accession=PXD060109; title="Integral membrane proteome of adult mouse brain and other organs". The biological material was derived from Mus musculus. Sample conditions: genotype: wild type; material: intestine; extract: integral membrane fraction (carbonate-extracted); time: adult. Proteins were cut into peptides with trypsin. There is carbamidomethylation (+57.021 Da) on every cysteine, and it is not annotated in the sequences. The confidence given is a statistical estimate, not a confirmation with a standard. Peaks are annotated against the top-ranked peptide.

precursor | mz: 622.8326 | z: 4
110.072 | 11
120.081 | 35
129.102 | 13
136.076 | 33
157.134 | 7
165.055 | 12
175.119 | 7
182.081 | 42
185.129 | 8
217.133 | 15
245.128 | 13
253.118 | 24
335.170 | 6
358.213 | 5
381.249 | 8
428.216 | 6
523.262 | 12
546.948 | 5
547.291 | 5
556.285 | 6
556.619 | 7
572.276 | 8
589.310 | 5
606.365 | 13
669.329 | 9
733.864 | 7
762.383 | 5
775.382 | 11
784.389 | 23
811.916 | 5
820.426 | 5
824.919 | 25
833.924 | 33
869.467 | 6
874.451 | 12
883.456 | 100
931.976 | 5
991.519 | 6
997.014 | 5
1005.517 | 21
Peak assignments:
  182.081 y1
  253.118 y2
  733.864 b15^2
  784.389 b16^2
  523.262 b16^3
  833.924 b17^2
  556.285 b17^3
  883.456 b18^2
  589.310 b18^3
  931.976 b19^2
  1005.517 b20^2
  428.216 b8-H2O^2
  775.382 b16-H2O^2
  824.919 b17-H2O^2
  874.451 b18-H2O^2
  997.014 b20-NH3^2
  157.134 LA-CO internal
  185.129 LA internal
  217.133 PF-CO internal
  245.128 PF internal
  358.213 PFL internal
  110.072 H immonium
  120.081 F immonium
  136.076 Y immonium
  556.619 b17^3+i
Likeliest peptide: NNHGHIVTVASAAGHTVVPFLLAY
How sure: strong
PTMs: none | Backbone bonds with an ion: 8 of 23 | From protein: Estradiol 17-beta-dehydrogenase 11 (Hsd17b11, Q9EQ06) | Taxon: Mus musculus | Termini: one end was not made by the enzyme | Order not shown by the fragments: N1-H15